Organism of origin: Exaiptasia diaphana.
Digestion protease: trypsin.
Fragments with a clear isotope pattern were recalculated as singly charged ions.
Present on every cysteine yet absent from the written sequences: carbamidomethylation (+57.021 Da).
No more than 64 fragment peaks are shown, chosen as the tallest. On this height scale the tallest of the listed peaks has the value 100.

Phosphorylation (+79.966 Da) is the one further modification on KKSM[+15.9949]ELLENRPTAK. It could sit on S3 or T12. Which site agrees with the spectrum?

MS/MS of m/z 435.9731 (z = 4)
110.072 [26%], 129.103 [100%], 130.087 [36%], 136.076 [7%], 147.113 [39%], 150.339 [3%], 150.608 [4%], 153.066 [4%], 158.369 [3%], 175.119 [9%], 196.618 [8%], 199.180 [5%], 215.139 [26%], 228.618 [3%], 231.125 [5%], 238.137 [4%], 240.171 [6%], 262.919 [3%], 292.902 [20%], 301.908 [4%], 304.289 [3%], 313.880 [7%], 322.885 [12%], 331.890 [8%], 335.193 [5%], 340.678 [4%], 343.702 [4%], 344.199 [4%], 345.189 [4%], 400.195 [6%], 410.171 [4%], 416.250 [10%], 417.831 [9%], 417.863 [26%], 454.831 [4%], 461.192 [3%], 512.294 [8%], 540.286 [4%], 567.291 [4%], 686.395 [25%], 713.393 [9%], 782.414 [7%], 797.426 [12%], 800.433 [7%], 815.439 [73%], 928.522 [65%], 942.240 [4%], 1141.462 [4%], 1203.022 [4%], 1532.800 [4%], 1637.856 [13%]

The site is S3, and the peptide is written KKS[+79.9663]M[+15.9949]ELLENRPTAK. S3, not T12, is consistent with y6 at 686.395, y7 at 815.439 and y8 at 928.522.

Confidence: confident, 99%
Peak labels: 129.103 is b2++, 130.087 is y1-NH3, 147.113 is y1, 240.171 is b2-NH3, 343.702 is y6++, 400.195 is int. ENR, 416.250 is y4, 686.395 is y6, 797.426 is y7-H2O, 815.439 is y7, 928.522 is y8